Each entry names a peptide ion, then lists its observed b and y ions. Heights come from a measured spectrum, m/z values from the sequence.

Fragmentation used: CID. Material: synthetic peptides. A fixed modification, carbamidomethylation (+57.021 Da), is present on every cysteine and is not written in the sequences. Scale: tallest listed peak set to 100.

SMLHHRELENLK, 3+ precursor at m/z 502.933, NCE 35
147.1128 2 y1
219.0798 8 b2
235.1150 1 b4 2+
252.1448 1 y4 2+
260.1969 1 y2
332.1638 1 b3
373.2082 1 y6 2+
374.2398 4 y3
381.6950 4 b6 2+
446.2163 6 b7 2+
451.2587 10 y7 2+
469.2228 10 b4
503.2824 1 y4
519.7881 34 y8 2+
567.2797 7 b9 2+
588.3176 65 y9 2+
606.2817 3 b5
616.3665 5 y5
624.3011 34 b10 2+
644.8597 100 y10 2+
680.8431 29 b11 2+
710.3799 4 y11 2+
745.4091 3 y6
762.3828 2 b6
891.4254 1 b7
901.5101 1 y7
1004.5095 1 b8
1038.5691 1 y8
1247.5950 1 b10

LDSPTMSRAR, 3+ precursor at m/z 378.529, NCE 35
175.1190 2 y1
229.1183 30 b2
245.1482 1 y4 2+
246.1561 1 y2
316.1503 8 b3
361.1923 7 y6 2+
402.2572 1 y3
409.7187 17 y7 2+
413.2031 1 b4
444.7158 9 b8 2+
453.2347 100 y8 2+
480.2344 1 b9 2+
510.7482 40 y9 2+
514.2507 1 b5
620.3297 1 y5
645.2913 1 b6
818.4301 1 y7

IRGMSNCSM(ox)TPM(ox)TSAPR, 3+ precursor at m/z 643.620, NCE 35
266.1479 2 y5 2+
270.1924 4 b2
272.1717 10 y2
273.1469 2 b5 2+
327.2139 2 b3
330.1683 2 b6 2+
343.2088 8 y3
388.1920 34 y7 2+
410.1837 3 b7 2+
430.2408 11 y4
438.7158 10 y8 2+
458.2544 8 b4
512.2335 9 y9 2+
527.2173 15 b9 2+
531.2885 16 y5
545.2864 9 b5
577.7412 26 b10 2+
626.2676 100 b11 2+
659.3293 9 b6
678.3239 11 y6
699.7853 2 b12 2+
736.3024 9 y13 2+
750.3091 6 b13 2+
775.3767 44 y7
793.8251 8 b14 2+
819.3600 9 b7
829.3437 9 b15 2+
830.3333 12 y15 2+
876.4244 15 y8
877.8701 12 b16 2+
906.3920 5 b8
908.3839 5 y16 2+
1023.4598 4 y9
1053.4275 5 b9
1110.4918 2 y10
1154.4751 10 b10
1398.5632 1 b12